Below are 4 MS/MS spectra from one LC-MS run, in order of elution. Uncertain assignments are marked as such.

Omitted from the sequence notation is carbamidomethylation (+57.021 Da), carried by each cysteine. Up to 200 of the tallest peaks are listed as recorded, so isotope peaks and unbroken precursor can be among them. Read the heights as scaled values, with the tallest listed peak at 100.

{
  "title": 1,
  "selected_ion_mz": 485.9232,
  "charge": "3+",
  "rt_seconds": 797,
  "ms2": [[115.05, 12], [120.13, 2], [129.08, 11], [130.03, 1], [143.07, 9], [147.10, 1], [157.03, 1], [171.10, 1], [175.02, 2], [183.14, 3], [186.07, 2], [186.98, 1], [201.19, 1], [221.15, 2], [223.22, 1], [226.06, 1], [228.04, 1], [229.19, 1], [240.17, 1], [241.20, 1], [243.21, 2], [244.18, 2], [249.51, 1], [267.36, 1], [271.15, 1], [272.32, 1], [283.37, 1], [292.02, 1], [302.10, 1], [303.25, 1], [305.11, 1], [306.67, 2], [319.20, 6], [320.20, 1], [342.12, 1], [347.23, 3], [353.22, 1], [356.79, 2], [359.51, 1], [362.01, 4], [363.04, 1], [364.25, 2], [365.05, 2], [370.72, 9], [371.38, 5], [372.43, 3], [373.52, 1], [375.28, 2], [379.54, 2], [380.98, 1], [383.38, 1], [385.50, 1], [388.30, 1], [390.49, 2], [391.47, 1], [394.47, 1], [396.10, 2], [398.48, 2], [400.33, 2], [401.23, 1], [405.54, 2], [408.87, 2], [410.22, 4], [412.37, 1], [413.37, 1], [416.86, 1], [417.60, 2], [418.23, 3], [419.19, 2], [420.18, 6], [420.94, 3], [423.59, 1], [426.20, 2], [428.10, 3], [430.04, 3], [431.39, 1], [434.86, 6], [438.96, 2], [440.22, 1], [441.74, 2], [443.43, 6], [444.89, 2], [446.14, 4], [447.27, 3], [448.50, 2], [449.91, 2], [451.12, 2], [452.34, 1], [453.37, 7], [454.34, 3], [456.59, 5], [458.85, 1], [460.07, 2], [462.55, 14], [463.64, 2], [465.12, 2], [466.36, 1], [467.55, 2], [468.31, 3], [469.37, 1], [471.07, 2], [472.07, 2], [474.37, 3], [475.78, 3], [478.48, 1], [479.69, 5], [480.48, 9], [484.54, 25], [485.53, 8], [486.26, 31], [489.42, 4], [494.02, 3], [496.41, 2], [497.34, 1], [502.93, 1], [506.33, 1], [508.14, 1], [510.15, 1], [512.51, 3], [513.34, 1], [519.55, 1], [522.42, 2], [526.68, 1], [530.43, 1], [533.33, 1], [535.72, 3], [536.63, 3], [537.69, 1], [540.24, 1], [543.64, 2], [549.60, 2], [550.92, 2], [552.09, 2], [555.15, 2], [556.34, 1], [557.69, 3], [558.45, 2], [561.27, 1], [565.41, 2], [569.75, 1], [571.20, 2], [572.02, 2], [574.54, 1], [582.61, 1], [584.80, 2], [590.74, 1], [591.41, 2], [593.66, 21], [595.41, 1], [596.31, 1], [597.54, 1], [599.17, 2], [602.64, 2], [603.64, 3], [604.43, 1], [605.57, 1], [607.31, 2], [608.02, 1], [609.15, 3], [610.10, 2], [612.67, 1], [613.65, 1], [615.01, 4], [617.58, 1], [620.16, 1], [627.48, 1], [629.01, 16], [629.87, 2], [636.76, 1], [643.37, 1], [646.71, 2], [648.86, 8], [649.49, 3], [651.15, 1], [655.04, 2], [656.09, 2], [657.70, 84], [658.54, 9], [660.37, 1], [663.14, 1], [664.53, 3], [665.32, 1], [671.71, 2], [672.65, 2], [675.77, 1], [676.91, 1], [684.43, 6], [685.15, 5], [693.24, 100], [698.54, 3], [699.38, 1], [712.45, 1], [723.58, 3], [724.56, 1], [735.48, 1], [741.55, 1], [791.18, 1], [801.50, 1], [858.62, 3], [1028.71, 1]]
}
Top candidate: unidentified
Neutral mass: 1454.748 Da

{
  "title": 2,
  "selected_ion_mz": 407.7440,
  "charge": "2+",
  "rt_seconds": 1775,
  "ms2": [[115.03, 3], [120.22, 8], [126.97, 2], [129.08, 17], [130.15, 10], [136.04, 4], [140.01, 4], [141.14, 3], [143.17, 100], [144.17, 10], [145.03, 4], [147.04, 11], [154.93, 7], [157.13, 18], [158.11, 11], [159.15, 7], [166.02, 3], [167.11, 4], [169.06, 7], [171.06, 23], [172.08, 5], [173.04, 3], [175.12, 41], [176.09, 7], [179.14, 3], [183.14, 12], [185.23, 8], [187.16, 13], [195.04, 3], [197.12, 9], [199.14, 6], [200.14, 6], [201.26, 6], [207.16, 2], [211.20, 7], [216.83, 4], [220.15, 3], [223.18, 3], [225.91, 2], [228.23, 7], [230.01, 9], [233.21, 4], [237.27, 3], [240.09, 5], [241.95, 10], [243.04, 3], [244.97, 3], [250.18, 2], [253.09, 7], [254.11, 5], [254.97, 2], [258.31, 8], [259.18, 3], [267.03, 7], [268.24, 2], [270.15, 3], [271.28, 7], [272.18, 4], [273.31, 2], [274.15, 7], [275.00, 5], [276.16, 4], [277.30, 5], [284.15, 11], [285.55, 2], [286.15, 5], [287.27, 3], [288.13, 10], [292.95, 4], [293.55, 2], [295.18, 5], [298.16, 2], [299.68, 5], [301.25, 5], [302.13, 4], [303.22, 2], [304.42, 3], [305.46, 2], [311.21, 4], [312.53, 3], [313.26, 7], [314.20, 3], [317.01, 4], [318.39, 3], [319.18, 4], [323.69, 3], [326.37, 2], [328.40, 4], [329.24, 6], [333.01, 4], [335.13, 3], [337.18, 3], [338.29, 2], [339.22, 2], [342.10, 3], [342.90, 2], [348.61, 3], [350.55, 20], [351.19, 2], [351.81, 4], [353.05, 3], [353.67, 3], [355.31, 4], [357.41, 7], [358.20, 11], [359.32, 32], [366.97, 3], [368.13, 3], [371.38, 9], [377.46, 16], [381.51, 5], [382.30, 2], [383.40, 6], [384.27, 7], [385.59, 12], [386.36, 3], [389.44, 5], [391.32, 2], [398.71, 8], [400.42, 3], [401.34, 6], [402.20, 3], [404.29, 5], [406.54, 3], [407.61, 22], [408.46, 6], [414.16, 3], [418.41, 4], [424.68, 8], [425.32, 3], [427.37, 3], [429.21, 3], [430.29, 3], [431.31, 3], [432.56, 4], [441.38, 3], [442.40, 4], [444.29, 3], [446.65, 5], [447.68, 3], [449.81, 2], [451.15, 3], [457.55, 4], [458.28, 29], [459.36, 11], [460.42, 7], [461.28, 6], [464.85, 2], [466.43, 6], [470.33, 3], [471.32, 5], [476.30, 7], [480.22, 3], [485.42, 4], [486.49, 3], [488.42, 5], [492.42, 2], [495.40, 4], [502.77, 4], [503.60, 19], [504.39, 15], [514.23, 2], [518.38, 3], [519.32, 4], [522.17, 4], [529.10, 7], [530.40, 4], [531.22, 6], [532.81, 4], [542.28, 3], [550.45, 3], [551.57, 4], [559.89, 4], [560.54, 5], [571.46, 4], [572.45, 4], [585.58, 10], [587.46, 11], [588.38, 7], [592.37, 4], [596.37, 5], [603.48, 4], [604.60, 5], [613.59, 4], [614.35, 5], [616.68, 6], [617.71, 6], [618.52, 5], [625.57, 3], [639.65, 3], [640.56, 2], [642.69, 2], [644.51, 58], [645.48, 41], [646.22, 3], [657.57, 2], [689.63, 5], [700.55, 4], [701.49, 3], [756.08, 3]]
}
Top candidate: AVGEVAIR 75%
Neutral mass: 813.473 Da
Ion assignments: {"175.12": "y1", "288.13": "y2", "359.32": "y3", "458.28": "y4", "587.46": "y5", "644.51": "y6", "171.06": "b2", "157.13": "y1-18", "143.17": "a2", "398.71": "parent-18^2+", "459.36": "y4 13C"}

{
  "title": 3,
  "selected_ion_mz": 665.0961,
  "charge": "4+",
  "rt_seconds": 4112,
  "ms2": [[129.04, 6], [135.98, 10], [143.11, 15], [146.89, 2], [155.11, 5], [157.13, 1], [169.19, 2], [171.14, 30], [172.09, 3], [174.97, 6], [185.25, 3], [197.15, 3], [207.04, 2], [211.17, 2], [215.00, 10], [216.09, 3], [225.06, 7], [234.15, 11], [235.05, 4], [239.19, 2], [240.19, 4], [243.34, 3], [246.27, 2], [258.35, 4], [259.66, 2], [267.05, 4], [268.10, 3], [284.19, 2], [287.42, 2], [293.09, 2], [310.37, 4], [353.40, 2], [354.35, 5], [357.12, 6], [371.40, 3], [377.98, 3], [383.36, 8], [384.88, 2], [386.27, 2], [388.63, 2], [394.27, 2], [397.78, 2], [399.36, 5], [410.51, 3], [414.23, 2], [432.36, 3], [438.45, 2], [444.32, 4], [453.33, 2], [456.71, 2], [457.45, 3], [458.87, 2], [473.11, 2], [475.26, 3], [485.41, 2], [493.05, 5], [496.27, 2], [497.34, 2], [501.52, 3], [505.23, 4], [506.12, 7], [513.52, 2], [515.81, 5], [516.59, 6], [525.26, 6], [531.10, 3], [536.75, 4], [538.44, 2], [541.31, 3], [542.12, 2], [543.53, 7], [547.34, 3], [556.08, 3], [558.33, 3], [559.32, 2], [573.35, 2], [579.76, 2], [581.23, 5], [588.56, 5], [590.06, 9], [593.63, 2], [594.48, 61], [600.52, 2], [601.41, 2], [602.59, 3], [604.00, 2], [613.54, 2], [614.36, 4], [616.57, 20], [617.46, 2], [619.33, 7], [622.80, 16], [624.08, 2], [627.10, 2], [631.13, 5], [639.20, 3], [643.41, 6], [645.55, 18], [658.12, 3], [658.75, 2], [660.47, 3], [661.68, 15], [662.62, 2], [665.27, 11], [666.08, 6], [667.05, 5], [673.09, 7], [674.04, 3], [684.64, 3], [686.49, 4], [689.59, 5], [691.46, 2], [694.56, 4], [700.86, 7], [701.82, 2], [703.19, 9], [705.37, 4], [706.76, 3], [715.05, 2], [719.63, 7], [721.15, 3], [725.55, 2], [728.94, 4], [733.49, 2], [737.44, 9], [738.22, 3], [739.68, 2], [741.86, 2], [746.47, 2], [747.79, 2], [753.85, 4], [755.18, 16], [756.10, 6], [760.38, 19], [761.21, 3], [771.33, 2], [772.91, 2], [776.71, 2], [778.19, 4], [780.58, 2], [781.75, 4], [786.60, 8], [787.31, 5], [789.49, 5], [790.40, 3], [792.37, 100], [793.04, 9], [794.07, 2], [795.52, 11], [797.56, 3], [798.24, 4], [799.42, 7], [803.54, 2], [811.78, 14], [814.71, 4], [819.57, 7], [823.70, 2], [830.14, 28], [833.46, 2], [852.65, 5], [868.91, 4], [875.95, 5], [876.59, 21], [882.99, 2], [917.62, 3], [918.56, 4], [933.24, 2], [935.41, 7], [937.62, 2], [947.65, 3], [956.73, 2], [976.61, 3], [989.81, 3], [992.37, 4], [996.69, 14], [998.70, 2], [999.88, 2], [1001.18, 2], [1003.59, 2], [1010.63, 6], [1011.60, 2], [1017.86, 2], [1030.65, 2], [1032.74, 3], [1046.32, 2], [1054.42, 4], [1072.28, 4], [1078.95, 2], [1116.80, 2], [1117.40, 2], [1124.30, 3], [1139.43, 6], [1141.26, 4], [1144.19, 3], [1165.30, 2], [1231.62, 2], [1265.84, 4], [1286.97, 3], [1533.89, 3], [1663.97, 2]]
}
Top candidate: AVIPGIDGAKFDELAGNAEKGCPISK 99%
PTMs: only the fixed ones
Explained intensity: 24%
Backbone bonds with an ion: 10 of 25
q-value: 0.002
Neutral mass: 2656.355 Da
Ion assignments: {"234.15": "y2", "444.32": "y4", "789.49": "y7", "918.56": "y8", "616.57": "y12^2+", "737.44": "y14^2+", "996.69": "y19^2+", "703.19": "y20^3+", "792.37": "y23^3+", "830.14": "y24^3+", "171.14": "b2", "284.19": "b3", "143.11": "a2"}

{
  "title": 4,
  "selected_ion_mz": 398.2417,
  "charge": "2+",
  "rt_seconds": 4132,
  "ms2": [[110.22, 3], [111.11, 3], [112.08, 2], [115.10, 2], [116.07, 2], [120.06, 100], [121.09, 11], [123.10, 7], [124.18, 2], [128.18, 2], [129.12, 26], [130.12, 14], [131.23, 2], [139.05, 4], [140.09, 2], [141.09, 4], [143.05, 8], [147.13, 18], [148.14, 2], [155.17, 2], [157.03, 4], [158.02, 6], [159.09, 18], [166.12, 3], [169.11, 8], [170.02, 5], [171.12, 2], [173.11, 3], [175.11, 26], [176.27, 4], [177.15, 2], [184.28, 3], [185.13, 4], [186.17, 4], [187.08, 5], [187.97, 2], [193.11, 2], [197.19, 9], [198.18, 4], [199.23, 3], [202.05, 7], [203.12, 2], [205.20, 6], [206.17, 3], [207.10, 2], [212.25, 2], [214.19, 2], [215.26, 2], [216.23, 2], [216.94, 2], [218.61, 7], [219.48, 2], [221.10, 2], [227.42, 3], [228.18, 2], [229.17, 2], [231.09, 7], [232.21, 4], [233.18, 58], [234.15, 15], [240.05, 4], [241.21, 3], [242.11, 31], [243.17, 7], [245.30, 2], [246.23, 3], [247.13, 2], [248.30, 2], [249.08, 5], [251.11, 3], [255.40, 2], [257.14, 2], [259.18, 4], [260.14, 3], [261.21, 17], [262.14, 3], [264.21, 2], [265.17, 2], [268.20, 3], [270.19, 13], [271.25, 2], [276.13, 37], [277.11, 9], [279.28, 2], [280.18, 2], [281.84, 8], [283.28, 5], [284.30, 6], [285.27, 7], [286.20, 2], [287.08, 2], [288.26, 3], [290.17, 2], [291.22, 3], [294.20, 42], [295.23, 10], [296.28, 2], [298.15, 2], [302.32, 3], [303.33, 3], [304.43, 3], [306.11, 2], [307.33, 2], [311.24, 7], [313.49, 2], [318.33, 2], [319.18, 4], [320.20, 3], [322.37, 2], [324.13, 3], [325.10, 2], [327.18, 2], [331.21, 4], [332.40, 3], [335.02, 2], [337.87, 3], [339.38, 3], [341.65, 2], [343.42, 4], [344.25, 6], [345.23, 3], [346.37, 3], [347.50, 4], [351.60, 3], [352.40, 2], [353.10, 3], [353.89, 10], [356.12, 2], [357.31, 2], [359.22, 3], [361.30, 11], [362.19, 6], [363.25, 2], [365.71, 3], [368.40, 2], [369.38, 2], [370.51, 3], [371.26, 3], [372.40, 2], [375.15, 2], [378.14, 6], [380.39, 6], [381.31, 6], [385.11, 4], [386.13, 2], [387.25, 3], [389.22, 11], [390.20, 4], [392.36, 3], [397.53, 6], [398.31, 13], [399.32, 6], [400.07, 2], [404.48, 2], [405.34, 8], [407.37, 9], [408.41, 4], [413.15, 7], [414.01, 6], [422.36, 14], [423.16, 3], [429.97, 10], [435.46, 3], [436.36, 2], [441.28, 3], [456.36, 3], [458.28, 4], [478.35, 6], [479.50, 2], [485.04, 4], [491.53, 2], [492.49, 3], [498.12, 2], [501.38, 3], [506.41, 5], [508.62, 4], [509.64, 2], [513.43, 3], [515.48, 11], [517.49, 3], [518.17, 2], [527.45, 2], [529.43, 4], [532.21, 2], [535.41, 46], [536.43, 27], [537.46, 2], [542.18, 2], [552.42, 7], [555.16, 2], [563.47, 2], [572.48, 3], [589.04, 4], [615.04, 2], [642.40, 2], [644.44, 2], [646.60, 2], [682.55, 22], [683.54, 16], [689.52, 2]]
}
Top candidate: LFGALFK 95%
PTMs: none
Explained intensity: 33%
Backbone bonds with an ion: 6 of 6
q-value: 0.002
Neutral mass: 794.469 Da
Ion assignments: {"147.13": "y1", "294.20": "y2", "407.37": "y3", "478.35": "y4", "535.41": "y5", "682.55": "y6", "261.21": "b2", "129.12": "y1-18", "276.13": "y2-18", "233.18": "a2", "290.17": "a3", "361.30": "a4", "120.06": "imm(F)", "479.50": "y4 13C"}

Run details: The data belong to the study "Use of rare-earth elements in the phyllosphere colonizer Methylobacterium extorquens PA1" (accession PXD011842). The sample material stems from Methylorubrum extorquens PA1. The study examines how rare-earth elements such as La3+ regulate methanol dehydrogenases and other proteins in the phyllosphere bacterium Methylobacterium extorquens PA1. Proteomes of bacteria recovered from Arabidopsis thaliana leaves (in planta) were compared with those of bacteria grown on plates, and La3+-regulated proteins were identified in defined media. The sample: strain: PA1; material: bacterial cells. Peptides were generated by digestion with trypsin. The spectra come from Orbitrap Fusion, and fragmentation was by HCD. Fragment m/z values are accurate only to about 0.5.